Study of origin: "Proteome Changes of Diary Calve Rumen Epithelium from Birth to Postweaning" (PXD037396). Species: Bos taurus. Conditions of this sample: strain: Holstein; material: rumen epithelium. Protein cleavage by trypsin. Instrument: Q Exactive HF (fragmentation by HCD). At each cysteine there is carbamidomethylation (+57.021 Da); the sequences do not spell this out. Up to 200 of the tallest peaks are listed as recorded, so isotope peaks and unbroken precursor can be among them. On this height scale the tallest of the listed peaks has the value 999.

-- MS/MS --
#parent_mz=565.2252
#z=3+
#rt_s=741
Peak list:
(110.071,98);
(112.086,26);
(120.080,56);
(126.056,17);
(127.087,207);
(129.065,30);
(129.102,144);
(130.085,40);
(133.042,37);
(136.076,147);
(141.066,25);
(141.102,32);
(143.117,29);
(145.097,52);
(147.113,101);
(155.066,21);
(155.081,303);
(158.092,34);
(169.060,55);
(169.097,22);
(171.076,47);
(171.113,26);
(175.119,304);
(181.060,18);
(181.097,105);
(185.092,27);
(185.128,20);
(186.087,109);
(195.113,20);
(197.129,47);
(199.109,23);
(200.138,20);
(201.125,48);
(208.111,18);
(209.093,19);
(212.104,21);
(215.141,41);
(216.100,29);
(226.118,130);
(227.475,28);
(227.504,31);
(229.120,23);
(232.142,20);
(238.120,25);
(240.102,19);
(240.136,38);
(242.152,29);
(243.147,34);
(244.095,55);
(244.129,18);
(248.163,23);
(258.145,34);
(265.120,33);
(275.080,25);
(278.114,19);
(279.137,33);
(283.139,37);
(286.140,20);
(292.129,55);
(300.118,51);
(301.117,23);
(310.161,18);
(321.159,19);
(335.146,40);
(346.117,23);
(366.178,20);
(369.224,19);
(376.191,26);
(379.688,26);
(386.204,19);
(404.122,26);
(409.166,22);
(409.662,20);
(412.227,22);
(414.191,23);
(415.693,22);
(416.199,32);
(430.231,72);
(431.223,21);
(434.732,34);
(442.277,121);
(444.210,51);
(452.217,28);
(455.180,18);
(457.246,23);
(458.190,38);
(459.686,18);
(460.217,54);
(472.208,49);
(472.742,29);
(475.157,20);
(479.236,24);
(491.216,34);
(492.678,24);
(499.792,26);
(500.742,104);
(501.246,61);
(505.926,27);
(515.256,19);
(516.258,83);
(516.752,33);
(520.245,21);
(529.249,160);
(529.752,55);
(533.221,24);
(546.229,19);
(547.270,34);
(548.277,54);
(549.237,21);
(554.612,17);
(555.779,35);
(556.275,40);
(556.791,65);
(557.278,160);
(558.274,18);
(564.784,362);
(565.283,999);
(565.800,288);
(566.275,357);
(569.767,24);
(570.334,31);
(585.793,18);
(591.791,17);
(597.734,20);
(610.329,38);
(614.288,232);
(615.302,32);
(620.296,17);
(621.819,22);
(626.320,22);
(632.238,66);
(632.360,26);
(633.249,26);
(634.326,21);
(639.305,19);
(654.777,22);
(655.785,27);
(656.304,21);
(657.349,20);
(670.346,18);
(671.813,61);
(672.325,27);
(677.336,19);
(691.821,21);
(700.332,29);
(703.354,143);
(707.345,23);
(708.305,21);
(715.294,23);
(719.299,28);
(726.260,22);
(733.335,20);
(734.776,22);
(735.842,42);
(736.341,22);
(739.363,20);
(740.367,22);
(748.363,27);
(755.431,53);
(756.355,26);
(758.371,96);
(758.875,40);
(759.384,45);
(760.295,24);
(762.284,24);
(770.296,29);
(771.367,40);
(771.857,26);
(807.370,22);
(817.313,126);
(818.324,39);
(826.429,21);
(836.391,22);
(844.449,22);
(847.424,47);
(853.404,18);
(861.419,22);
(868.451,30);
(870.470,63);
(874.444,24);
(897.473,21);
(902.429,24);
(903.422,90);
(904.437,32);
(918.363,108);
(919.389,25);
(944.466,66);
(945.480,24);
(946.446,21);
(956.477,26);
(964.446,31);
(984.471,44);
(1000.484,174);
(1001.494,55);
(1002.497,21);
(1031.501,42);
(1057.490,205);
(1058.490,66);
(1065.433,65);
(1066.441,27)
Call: GPACNEFTGQCHCR - very strong, 99%
Modified residues: only the fixed ones
Calculated monoisotopic mass: 1692.6555 Da
Bonds covered: 10 of 13
Protein match: Laminin subunit beta-2 (LAMB2, E1BDK6)
Residues: 1108-1121
Protein's organism: Bos taurus
Fragment ions: 110.07: H immonium, 112.09: R-NH3 immonium, 120.08: F immonium, 127.09: a2, 133.04: C(cam) immonium, 155.08: b2, 158.09: y1-NH3, 175.12: y1, 208.11: b3-H2O, 226.12: b3, 335.15: y2, 346.12: int ACN, 404.12: int CNE, 409.17: y6++, 455.18: y3-NH3, 459.69: y7++, 472.21: y3, 475.16: int ACNE, 533.22: y8++, 632.24: y4, 726.26: y11-NH3++, 734.78: y11++, 760.30: y5, 770.30: y12++, 817.31: y6, 918.36: y7, 1065.43: y8, 1066.44: y8 isotope